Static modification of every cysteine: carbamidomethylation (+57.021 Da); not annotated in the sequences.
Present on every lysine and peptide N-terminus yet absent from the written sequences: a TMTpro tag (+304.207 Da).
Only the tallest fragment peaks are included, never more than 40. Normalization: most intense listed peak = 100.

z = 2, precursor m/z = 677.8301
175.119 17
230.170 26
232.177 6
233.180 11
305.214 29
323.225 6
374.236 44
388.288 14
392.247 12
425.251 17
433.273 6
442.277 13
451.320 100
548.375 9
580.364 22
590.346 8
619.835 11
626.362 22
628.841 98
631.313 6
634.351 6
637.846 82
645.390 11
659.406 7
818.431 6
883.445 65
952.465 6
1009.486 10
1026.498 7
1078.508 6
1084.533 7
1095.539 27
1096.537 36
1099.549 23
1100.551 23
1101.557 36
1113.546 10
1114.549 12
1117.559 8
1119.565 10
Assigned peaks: 175.119 -> y1 | 305.214 -> whole tag | 425.251 -> y4-NH3 | 442.277 -> y4 | 626.362 -> y6 | 628.841 -> p-H3PO4^2 | 631.313 -> b3-H3PO4 | 883.445 -> y8
Peptide: S[+79.9663]PCPSPGIR [secure]
Error: +1.5 ppm; Intensity explained: 30%; Bonds covered: 4 of 8; Protein: Guanine nucleotide exchange factor DBS (MCF2L, O15068); Order taken from the database: P2-C3, P4-S5, P6-I8

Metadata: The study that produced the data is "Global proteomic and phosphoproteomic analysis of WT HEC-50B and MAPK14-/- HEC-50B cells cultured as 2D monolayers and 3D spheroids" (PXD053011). Source organism: Homo sapiens. CSK lysis, reduction/alkylation, LysC/trypsin digestion, TMTpro 16plex labelling, pooling, high pH reversed-phase fractionation, Fe-NTA phosphopeptide enrichment; nanoLC on Aurora C18, 100 min gradient, Orbitrap Exploris 480 turboTMTpro, HCD. For digestion, trypsin was used. Fragmentation: HCD; instrument: Orbitrap Exploris 480.